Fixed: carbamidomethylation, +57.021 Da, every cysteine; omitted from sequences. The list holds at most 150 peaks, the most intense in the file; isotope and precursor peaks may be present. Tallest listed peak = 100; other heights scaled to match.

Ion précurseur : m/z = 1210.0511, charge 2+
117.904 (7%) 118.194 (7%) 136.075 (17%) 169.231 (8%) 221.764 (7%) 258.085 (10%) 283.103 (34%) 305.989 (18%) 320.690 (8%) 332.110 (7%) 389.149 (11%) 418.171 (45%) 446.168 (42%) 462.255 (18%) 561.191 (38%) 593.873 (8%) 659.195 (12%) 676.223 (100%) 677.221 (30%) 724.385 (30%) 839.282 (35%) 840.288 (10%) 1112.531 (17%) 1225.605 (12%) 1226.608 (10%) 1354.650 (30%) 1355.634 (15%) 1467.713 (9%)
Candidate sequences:
  [-17.0265]-QGNYDDYLLEICDLYVDSLK	0.99
Formula: C108H159N23O38S
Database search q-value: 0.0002
Protein match: phosphoserine phosphatase (CD630_03090, Q18D48)
Observed mass: 2418.088 Da
Peaks accounted for:
462.26: y(4)
724.39: y(6) +YV
1112.53: y(9) +CDL
1225.61: y(10) +I
1354.65: y(11) +E
283.10: b(3) +[-17.0265]-QGN
446.17: b(4) +Y
561.19: b(5) +D
676.22: b(6) +D
839.28: b(7) +Y
659.20: b(6)-NH3
418.17: a(4)
389.15: internal ICD
136.08: imm Y
677.22: b(6) iso1
840.29: b(7) iso1
1226.61: y(10) iso1

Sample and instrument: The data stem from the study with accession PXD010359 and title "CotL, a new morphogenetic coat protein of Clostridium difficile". Derived from Clostridioides difficile 630. Conditions of this sample: strain: 630; material: spores; extract: total spore proteins, urea 8 M. Protease used: trypsin. Instrument: Q Exactive HF, HCD.